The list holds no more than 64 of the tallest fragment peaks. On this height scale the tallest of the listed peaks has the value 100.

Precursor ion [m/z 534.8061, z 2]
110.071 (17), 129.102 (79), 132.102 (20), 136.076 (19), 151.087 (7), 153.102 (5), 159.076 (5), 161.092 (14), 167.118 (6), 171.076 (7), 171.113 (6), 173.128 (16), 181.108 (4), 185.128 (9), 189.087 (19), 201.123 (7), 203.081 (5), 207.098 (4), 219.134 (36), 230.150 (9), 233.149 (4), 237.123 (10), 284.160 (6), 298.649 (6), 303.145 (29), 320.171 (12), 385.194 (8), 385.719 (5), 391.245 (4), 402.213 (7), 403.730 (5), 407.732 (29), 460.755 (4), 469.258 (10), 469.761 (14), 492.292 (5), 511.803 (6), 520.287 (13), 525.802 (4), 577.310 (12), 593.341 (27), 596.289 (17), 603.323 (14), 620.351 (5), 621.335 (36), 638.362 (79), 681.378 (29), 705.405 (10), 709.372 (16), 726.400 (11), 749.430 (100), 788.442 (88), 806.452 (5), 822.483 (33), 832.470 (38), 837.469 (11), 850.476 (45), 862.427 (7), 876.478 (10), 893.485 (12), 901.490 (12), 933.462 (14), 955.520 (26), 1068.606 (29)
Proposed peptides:
1) YRVTTKTSL (confidence 99%)
Modified residues: none | Formula: C47H81N13O15 | Precursor error: +0.1 ppm | Intensity explained: 42% | Bond coverage: 6 of 8 | Protein: Sorting nexin-2 (SNX2, O60749) | Protein positions: 162-170 | Species: Homo sapiens | Observed mass: 1067.598 Da | Order not shown by the fragments: Y1-R2, V3-T4
Fragment annotation: y1 at 132.102, imm Y at 136.076, y2-18 at 201.123, y2 at 219.134, b2-17 at 303.145, b2 at 320.171, a3 at 391.245, b3-17 at 402.213, b8^2 at 469.258, a4 at 492.292, b4 at 520.287, parent-18^2 at 525.802, a5 at 593.341, b5-18 at 603.323, b5 at 621.335, b6 at 749.430, a7 at 822.483, b7-18 at 832.470, b7 at 850.476, parent at 1068.606
Looks chimeric with: NRNPNLKTL [z=2] - y2 at 233.149, b3 at 385.194, b5 at 596.289, b6 at 709.372, b7 at 837.469

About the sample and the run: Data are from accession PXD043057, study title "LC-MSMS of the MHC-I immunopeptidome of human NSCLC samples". Sample origin: Homo sapiens. A protease was not used on the sample before the peptides were measured. For these measurements the instrument was orbitrap.